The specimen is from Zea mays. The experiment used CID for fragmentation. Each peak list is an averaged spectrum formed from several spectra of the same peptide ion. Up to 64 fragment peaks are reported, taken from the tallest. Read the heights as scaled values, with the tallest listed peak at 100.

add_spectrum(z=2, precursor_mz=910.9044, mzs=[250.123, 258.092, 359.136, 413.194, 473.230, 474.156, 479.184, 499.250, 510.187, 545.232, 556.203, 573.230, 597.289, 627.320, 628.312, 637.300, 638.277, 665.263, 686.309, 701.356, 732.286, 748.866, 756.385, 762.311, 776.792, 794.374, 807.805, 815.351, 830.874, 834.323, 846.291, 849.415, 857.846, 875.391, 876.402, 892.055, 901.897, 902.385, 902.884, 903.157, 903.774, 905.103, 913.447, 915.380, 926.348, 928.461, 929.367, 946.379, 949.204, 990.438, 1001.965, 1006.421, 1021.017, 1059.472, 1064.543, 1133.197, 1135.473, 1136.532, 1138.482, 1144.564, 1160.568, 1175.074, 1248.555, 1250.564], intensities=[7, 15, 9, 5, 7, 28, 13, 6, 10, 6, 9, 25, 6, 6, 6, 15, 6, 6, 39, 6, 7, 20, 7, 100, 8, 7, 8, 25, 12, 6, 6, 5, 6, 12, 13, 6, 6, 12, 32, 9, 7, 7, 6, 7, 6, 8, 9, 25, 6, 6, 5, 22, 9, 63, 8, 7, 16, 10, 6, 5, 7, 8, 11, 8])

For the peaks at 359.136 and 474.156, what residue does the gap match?
Subtraction gives 115.020, which matches the residue mass of aspartate (D) (115.027).

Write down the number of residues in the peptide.
A total of 15 residues.

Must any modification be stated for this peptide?
Yes. Reportable: carbamidomethylation on C1 and carbamidomethylation on C14.

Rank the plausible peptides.
C[Carbamidomethyl]PTDVLEMIPWDGC[Carbamidomethyl]K
Conf.: 0.99

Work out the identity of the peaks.
258.092: b2, 359.136: b3, 413.194: int(PTDV), 473.230: int(VLEM), 474.156: b4, 479.184: y4, 545.232: a5, 573.230: b5, 665.263: y5, 686.309: b6, 762.311: y6, 815.351: b7, 830.874: y14(2+), 875.391: y7, 876.402: y7 M+1, 901.897: precursor-18(2+), 902.385: precursor-17(2+), 946.379: b8, 1006.421: y8, 1059.472: b9, 1135.473: y9, 1248.555: y10